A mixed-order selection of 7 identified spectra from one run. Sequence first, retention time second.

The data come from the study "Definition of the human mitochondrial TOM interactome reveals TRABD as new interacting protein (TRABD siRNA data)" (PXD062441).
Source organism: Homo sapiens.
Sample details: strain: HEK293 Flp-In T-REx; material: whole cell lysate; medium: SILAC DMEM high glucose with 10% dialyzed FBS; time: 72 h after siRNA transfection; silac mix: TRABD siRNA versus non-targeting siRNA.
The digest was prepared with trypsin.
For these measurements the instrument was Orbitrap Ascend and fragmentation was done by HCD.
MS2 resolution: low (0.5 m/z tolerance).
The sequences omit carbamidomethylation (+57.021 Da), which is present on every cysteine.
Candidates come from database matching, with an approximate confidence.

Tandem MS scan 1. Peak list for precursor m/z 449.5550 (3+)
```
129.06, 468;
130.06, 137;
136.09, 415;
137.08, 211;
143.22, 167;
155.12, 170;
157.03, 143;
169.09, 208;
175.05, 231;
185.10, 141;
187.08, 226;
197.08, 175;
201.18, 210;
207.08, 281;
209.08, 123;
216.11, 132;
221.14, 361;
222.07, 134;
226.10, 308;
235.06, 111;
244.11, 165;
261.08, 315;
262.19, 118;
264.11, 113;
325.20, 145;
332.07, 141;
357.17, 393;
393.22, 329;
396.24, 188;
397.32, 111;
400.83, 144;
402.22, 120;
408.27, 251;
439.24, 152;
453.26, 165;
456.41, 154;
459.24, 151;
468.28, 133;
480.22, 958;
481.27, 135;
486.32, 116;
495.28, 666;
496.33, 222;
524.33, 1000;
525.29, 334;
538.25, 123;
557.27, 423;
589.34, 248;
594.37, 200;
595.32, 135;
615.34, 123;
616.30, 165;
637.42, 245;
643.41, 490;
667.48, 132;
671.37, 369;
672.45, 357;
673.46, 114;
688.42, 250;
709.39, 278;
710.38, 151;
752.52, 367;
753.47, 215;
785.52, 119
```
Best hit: R(+10)PTDYFAEMAK(+8) (99%)
Peaks accounted for:
155.12 → y1
226.10 → y2
357.17 → y3
486.32 → y4
557.27 → y5
264.11 → b2
480.22 → b4
643.41 → b5
209.08 → y2-NH3
136.09 → immonium Y
481.27 → b4 isotope
Eluted at 42.4 min

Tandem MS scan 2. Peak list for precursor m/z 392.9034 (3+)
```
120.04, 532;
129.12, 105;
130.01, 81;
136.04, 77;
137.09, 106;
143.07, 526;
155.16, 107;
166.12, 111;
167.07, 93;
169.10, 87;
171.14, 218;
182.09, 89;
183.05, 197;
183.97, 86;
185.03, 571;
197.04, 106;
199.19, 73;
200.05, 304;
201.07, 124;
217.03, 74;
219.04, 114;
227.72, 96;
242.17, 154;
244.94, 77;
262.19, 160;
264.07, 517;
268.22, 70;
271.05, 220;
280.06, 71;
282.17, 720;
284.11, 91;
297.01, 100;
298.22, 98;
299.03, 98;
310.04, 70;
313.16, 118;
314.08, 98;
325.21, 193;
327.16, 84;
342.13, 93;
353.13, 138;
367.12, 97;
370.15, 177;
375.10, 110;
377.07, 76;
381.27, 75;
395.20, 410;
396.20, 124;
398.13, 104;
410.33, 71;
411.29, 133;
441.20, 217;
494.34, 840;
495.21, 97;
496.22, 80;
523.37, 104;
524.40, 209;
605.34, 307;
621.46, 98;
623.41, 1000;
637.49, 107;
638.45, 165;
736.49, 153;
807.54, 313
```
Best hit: AVAQALEVIPR(+10) (99%)
Peaks accounted for:
185.03 → y1
282.17 → y2
395.20 → y3
494.34 → y4
623.41 → y5
736.49 → y6
807.54 → y7
171.14 → b2
242.17 → b3
370.15 → b4
441.20 → b5
143.07 → a2
342.13 → b7++ or a4
396.20 → y3 isotope
495.21 → y4 isotope
Eluted at 51.2 min

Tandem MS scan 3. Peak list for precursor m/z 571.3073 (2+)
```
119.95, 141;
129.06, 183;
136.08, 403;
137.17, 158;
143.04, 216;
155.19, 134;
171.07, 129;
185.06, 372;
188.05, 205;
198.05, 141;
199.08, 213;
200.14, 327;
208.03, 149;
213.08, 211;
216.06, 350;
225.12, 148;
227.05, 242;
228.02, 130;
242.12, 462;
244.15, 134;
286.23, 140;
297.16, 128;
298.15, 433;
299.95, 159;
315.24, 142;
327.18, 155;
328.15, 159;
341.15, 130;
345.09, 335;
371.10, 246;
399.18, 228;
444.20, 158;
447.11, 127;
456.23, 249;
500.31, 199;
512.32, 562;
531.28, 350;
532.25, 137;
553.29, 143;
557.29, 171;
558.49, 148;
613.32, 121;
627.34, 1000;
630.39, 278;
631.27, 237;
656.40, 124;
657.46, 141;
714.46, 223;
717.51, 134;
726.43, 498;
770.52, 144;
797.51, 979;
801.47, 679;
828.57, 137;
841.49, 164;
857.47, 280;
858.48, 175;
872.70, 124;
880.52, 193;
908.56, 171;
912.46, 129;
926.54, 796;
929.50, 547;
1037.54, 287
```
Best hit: NTEAVDLITR(+10) (99%)
Peaks accounted for:
185.06 → y1
286.23 → y2
512.32 → y4
627.34 → y5
726.43 → y6
797.51 → y7
926.54 → y8
216.06 → b2
345.09 → b3
630.39 → b6
198.05 → b2-H2O
199.08 → b2-NH3
327.18 → b3-H2O
328.15 → b3-NH3
188.05 → a2
399.18 → b4-NH3 or y3
Eluted at 39.0 min

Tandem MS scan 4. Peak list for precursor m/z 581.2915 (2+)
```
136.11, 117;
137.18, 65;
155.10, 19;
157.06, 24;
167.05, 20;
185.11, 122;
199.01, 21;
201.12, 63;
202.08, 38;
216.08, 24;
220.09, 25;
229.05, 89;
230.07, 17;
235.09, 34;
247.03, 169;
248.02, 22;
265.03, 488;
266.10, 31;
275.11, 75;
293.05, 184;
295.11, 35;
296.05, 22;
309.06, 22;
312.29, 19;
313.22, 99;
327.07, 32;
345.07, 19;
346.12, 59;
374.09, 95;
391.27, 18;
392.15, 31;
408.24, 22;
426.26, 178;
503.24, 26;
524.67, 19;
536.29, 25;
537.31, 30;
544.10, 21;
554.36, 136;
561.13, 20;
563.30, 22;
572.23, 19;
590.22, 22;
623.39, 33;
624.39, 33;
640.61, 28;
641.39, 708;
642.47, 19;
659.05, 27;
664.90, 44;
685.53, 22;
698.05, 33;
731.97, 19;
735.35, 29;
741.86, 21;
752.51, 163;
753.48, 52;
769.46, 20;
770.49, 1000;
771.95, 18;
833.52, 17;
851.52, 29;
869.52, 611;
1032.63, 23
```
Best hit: EYVESQLQR(+10) (99%)
Peaks accounted for:
185.11 → y1
313.22 → y2
426.26 → y3
554.36 → y4
641.39 → y5
770.49 → y6
869.52 → y7
1032.63 → y8
293.05 → b2
392.15 → b3
167.05 → y1-H2O
295.11 → y2-H2O
408.24 → y3-H2O
537.31 → y4-NH3
623.39 → y5-H2O
752.51 → y6-H2O
851.52 → y7-H2O
275.11 → b2-H2O
374.09 → b3-H2O
503.24 → b4-H2O
590.22 → b5-H2O
265.03 → a2
136.11 → immonium Y
642.47 → y5 isotope
Eluted at 26.6 min

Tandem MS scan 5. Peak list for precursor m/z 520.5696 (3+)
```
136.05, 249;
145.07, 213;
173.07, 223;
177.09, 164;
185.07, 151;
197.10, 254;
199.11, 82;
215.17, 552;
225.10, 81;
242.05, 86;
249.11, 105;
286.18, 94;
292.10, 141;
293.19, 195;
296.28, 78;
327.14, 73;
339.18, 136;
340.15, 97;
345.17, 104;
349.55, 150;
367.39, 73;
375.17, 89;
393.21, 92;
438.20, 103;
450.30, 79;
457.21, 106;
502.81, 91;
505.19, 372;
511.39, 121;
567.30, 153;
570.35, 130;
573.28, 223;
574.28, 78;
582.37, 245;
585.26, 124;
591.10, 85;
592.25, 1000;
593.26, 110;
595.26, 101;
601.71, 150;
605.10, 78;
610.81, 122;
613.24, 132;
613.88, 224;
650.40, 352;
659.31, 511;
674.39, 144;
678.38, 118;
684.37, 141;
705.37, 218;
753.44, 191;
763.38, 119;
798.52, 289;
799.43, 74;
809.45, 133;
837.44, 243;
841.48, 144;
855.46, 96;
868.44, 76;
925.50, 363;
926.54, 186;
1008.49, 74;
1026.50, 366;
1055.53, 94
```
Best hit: ELPGHTGYLSCCR(+10) (99%)
Peaks accounted for:
185.07 → y1
345.17 → y2
173.07 → y2++
505.19 → y3
592.25 → y4
705.37 → y5
868.44 → y6
925.50 → y7
1026.50 → y8
582.37 → y9++
610.81 → y10++
659.31 → y11++
855.46 → b8
1055.53 → b10
327.14 → y2-H2O
1008.49 → y8-H2O
650.40 → y11-H2O++
674.39 → b7-H2O
837.44 → b8-H2O
215.17 → a2
136.05 → immonium Y
593.26 → y4 isotope
926.54 → y7 isotope
Eluted at 31.6 min

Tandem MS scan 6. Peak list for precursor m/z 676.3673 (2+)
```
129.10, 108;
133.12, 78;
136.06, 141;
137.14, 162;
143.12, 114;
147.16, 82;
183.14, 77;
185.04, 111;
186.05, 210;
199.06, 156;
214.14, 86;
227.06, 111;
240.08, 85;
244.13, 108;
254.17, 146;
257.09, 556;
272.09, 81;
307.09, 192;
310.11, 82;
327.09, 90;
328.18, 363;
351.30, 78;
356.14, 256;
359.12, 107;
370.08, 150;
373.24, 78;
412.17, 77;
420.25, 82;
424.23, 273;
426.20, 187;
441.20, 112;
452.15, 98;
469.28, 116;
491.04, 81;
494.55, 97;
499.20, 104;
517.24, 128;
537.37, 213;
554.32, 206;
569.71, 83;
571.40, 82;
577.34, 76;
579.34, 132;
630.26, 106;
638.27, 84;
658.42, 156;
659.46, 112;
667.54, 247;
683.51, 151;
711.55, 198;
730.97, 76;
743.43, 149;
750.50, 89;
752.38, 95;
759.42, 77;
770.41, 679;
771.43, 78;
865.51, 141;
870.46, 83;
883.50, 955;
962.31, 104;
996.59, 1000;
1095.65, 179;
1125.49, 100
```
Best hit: AANVLLSEQGDVK(+8) (99%)
Peaks accounted for:
254.17 → y2
426.20 → y4
554.32 → y5
770.41 → y7
883.50 → y8
996.59 → y9
1095.65 → y10
143.12 → b2
257.09 → b3
356.14 → b4
469.28 → b5
137.14 → y1-H2O
351.30 → y3-H2O
752.38 → y7-H2O
865.51 → y8-H2O
240.08 → b3-NH3
328.18 → a4
667.54 → parent-H2O++
771.43 → y7 isotope
Eluted at 37.3 min

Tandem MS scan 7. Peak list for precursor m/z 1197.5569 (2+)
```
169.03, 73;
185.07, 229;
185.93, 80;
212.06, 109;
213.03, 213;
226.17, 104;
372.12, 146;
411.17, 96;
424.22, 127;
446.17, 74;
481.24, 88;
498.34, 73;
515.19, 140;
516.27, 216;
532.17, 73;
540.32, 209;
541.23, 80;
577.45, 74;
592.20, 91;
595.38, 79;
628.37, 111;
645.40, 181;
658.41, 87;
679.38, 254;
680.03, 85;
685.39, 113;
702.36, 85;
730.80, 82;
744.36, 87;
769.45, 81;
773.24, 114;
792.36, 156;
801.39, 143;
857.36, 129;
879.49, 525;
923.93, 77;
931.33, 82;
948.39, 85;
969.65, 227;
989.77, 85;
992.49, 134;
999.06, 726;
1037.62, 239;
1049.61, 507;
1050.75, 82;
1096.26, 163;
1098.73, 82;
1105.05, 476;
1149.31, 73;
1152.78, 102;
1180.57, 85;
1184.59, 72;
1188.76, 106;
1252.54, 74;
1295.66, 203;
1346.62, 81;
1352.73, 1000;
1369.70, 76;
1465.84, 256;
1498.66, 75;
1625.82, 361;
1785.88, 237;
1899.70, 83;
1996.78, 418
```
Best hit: ANPDPNCCLGVFGLSLYTTER(+10) (99%)
Peaks accounted for:
185.07 → y1
516.27 → y4
679.38 → y5
792.36 → y6
879.49 → y7
992.49 → y8
1049.61 → y9
1295.66 → y11
1352.73 → y12
1465.84 → y13
1625.82 → y14
1785.88 → y15
1996.78 → y17
999.06 → y17++
1105.05 → y19++
769.45 → b7
498.34 → y4-H2O
1096.26 → y19-H2O++
169.03 → b2-NH3
592.20 → b6-NH3
1180.57 → b11-H2O
1498.66 → b14-NH3
1188.76 → parent-H2O++
1050.75 → y9 isotope
Eluted at 66.8 min